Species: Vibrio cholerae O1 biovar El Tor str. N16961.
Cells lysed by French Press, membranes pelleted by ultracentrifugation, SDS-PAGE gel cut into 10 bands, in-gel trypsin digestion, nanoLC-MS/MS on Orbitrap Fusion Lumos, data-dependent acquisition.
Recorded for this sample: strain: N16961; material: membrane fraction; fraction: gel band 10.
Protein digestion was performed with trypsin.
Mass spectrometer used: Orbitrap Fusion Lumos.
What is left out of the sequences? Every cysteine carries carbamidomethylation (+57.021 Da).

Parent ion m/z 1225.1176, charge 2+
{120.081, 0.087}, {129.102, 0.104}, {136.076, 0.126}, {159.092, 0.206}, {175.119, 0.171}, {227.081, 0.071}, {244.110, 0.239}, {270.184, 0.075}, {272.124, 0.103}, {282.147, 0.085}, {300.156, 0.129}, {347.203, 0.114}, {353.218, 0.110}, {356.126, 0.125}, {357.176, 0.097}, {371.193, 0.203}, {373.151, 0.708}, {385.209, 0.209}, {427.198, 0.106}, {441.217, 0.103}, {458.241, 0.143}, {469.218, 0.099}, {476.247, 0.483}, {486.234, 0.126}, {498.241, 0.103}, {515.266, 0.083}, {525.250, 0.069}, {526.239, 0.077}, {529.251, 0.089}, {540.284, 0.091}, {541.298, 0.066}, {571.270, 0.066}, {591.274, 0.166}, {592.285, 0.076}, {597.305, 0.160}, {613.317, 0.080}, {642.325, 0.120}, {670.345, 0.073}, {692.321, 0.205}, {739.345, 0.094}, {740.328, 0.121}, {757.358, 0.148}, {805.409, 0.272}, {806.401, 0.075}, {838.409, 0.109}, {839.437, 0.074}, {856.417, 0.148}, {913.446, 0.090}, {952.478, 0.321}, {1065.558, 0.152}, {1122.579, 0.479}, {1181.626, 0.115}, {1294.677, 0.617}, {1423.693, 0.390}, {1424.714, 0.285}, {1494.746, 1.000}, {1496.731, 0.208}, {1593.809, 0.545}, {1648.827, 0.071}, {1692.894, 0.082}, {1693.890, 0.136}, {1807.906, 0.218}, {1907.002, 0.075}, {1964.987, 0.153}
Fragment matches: 175.12: y1 +R | 347.20: y3 +TA | 476.25: y4 +E | 591.27: y5 +D | 692.32: y6 +T | 805.41: y7 +L | 952.48: y8 +F | 1065.56: y9 +L | 1122.58: y10 +G | 1294.68: y12 +AT | 1423.69: y13 +E | 1494.75: y14 +A | 1593.81: y15 +V | 1692.89: y16 +V | 1807.91: y17 +D | 1907.00: y18 +V | 244.11: b2 +WG | 373.15: b3 +E | 486.23: b4 +I | 642.33: b6 +GV | 757.36: b7 +D | 856.42: b8 +V | 458.24: y4-H2O | 525.25: b5-H2O | 739.35: b7-H2O | 838.41: b8-H2O | 270.18: int IGV | 272.12: int GVD | 282.15: int GEI-H2O | 300.16: int GEI | 357.18: int GEIG | 371.19: int GVDV | 385.21: int IGVD | 120.08: F immonium | 159.09: W immonium | 1693.89: y16 iso1
Suggested sequence: WGEIGVDVVAEATGLFLTDETAR [99%]
Modifications: none
Formula: C109H169N27O37
Calculated mass: 2448.2173 Da
Matched intensity: 74%
Cleavages seen: 19 of 22
Species: Vibrio cholerae
Neutral mass: 2448.221 Da
Order taken from the database: W1-G2, A12-T13, T21-A22